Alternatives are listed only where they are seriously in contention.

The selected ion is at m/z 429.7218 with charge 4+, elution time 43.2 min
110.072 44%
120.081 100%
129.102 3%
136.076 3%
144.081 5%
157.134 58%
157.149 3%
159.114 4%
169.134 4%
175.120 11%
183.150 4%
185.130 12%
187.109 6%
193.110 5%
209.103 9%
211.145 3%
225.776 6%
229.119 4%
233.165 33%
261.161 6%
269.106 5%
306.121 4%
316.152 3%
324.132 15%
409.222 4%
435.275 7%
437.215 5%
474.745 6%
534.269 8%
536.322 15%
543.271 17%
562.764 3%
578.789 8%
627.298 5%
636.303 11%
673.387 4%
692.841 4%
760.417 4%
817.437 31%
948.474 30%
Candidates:
1. ALFLDAHMGSHTFLR [99%]
Precursor error: -1.9 ppm | Intensity explained: 89% | Bonds covered: 12 of 14 | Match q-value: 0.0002 | Observed mass: 1714.858 Da
Assignments:
120.081 → imm. F
157.134 → a2
110.072 → imm. H
233.165 → int(LF-CO)
817.437 → y7
948.474 → y8
543.271 → y9++
324.132 → int(DAH)
536.322 → y4
185.130 → b2
175.120 → y1
636.303 → y11++
209.103 → int(AH)
578.789 → y10++
534.269 → y9-H2O++
435.275 → y3
474.745 → y8++
261.161 → int(LF)
269.106 → int(HM)
437.215 → int(LDAH)
627.298 → y11-H2O++
692.841 → y12++
760.417 → y6
229.119 → int(LD)
673.387 → y5
409.222 → y7++

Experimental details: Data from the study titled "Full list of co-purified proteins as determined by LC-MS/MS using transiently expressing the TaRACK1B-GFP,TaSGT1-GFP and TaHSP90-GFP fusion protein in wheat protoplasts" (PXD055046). The biological material was derived from Triticum aestivum. Conditions of this sample: material: protoplasts; genotype: transient expression of TaSGT1-GFP; treatment: bait TaSGT1-GFP; time: 16 h after transfection; extract: immunoprecipitation eluate. Protein cleavage by trypsin. Peptides were fragmented with HCD.